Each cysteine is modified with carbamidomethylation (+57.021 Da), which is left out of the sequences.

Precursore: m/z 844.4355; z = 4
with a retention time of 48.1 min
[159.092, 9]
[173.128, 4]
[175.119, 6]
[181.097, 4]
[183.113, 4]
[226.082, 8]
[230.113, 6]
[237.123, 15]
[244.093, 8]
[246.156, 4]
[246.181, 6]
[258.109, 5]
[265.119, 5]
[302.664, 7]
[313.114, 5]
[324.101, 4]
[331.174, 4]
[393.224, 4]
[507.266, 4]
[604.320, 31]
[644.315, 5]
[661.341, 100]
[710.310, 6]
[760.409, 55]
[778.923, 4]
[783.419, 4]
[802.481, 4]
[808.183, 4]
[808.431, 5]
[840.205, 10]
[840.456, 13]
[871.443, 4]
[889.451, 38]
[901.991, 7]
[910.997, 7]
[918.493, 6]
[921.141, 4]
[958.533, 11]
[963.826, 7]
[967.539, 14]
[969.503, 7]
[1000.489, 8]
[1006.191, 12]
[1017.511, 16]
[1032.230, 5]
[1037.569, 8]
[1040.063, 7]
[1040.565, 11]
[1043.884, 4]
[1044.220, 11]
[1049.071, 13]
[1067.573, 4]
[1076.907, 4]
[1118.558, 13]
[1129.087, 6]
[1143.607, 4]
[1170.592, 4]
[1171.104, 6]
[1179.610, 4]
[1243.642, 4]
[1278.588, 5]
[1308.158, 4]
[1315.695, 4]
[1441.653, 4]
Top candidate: ENSPSNVAKKFLKTYLIYCTQEVGPNFAR (confident)
Theoretical neutral mass: 3373.7129 Da
Order not shown by the fragments: E1-N2, S3-L12, K13-L16
Annotation:
y1 175.119
y2 246.156
y3 393.224
y4 507.266
y5 604.320
y5²⁺ 302.664
y6 661.341
y6²⁺ 331.174
y7 760.409
y8 889.451
y9 1017.511
y10 1118.558
y11 1278.588
y12 1441.653
b2 244.093
b12 1315.695
b16²⁺ 910.997
b17²⁺ 967.539
b18²⁺ 1049.071
b19²⁺ 1129.087
b20²⁺ 1179.610
b21²⁺ 1243.642
b22²⁺ 1308.158
y6-NH3 644.315
y8-H2O 871.443
y9-NH3 1000.489
b2-H2O 226.082
b3-H2O 313.114
b7-H2O 710.310
b16-H2O²⁺ 901.991
b17-H2O²⁺ 958.533
b18-H2O²⁺ 1040.063
b18-NH3²⁺ 1040.565
b20-NH3²⁺ 1171.104
internal TQ 230.113
internal TY-CO 237.123
internal QE 258.109
internal TY 265.119
internal YC 324.101

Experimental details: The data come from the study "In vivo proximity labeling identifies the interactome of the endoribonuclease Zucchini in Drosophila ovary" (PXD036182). The sample is from Drosophila melanogaster. For digestion, trypsin was used. Instrument and fragmentation method: Orbitrap Eclipse, HCD.